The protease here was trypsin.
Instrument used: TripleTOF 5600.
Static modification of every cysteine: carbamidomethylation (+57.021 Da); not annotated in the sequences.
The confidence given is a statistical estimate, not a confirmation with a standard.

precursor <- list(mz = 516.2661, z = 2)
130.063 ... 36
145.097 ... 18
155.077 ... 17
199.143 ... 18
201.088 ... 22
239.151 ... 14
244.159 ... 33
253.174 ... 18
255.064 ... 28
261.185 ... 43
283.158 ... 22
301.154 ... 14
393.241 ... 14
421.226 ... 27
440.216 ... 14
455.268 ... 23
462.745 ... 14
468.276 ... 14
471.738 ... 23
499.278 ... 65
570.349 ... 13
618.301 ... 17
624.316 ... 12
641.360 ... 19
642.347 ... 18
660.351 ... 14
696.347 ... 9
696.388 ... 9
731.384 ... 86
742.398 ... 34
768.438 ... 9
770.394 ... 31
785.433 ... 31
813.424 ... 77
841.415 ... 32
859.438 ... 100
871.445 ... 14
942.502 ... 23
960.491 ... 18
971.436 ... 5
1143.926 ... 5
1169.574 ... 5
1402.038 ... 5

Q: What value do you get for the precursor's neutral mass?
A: (m/z − 1.00728) × 2 = 1030.518 Da.

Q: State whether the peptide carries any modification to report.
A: No modification to report.

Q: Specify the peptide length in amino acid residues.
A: Residues: 9.

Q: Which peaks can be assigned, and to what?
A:
618.301,y5
731.384,y6
859.438,y7
960.491,y8
301.154,b3
813.424,b7
471.738,b8++
201.088,y2-H2O
841.415,y7-H2O
421.226,y7-H2O++
462.745,b8-H2O++
145.097,a2

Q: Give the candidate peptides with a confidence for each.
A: ATQLRGWEA, high